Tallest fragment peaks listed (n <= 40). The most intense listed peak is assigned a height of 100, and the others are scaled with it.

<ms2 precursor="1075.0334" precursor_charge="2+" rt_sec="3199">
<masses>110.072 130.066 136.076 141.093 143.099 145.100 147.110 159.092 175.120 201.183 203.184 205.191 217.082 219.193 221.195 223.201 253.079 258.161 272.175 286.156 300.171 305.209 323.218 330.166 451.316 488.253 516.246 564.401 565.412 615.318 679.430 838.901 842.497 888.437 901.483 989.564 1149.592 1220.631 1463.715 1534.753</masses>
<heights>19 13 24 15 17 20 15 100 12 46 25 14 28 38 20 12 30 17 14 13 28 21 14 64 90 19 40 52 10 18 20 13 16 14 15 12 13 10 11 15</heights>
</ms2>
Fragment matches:
y1	451.316
y2	564.401
y3	679.430
y4	842.497
y5	989.564
y6	1149.592
y7	1220.631
y10	1463.715
y11	1534.753
b2	217.082
b3	330.166
b4	516.246
b5	615.318
a4	488.253
int. WV-CO	258.161
int. LW-CO	272.175
int. WV	286.156
int. LW	300.171
imm. Y	136.076
imm. W	159.092
Top candidate: TDLWVAGDAAC[Carbamidomethyl]FYDIK[iTRAQ8plex] [99%]
Chemical formula: C91[13C]7H145N22[15N]O29S
Theoretical neutral mass: 2148.0504 Da
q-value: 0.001
Residues whose order the peaks leave open: T1-D2, G7-A9

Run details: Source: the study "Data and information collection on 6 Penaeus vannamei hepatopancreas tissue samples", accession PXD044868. The sample is from Penaeus vannamei. The peptides result from digestion with trypsin. Acquisition instrument: Q Exactive HF.